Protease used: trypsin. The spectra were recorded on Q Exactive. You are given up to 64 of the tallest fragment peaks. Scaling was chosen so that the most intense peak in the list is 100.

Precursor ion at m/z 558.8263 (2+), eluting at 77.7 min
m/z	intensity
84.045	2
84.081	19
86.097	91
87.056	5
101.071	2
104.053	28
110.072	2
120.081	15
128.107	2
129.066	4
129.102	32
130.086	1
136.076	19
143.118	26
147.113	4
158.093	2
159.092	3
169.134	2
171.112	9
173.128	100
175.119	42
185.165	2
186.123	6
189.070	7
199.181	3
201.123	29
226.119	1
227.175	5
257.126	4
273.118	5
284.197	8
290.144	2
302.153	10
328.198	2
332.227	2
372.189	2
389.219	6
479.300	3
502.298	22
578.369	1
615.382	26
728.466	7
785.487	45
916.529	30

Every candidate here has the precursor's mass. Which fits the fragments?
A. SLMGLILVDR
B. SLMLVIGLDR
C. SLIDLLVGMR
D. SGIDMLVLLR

Which one? A, SLMGLILVDR.

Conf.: 99%
Interpreted peaks: 86.10 immonium L/I, 104.05 immonium M, 143.12 int. GL-CO, 158.09 y1-NH3, 171.11 int. GL, 173.13 a2, 175.12 y1, 189.07 int. MG, 199.18 int. LI-CO, 201.12 b2, 227.18 int. LI, 273.12 y2-NH3, 284.20 int. GLI, 290.14 y2, 302.15 int. LMG, 372.19 y3-NH3, 389.22 y3, 502.30 y4, 615.38 y5, 728.47 y6, 785.49 y7, 916.53 y8